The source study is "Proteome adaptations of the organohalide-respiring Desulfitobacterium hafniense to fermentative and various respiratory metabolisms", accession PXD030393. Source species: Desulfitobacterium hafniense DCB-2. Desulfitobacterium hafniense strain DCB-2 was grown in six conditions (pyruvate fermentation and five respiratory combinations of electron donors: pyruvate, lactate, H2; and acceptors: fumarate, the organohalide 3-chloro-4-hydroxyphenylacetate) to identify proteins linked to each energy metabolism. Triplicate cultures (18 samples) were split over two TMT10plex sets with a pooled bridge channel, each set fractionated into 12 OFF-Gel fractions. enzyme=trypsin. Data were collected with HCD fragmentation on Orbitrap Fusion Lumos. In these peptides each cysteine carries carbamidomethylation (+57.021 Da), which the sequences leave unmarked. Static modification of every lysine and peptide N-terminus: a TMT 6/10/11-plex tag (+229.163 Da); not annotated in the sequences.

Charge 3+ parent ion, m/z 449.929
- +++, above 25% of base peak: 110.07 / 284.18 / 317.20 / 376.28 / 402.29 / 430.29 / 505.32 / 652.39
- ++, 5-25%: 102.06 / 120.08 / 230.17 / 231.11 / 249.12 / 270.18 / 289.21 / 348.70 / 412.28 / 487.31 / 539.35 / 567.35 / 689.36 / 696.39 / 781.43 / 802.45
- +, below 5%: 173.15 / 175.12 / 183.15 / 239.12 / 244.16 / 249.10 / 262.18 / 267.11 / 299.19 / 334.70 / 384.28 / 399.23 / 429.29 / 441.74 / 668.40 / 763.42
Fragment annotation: 376.28 -> y1, 505.32 -> y2, 652.39 -> y3, 781.43 -> y4, 317.20 -> b1, 430.29 -> b2, 567.35 -> b3, 284.18 -> b3 2+, 696.39 -> b4, 348.70 -> b4 2+, 487.31 -> y2-H2O, 244.16 -> y2-H2O 2+, 763.42 -> y4-H2O, 412.28 -> b2-H2O, 289.21 -> a1, 402.29 -> a2, 539.35 -> a3, 668.40 -> a4, 239.12 -> internal-HE-CO, 249.10 -> internal-HE-H2O, 267.11 -> internal-HE, 102.06 -> E immonium, 110.07 -> H immonium, 120.08 -> F immonium, 230.17 -> tag ion
Top candidate: SIHEFEK
ID confidence: 0.99
Mods: only the fixed ones; Calculated mass: 1346.7600 Da; Intensity explained: 88%; Species: Desulfitobacterium hafniense; Precursor neutral mass: 1346.765 Da; Order not shown by the fragments: none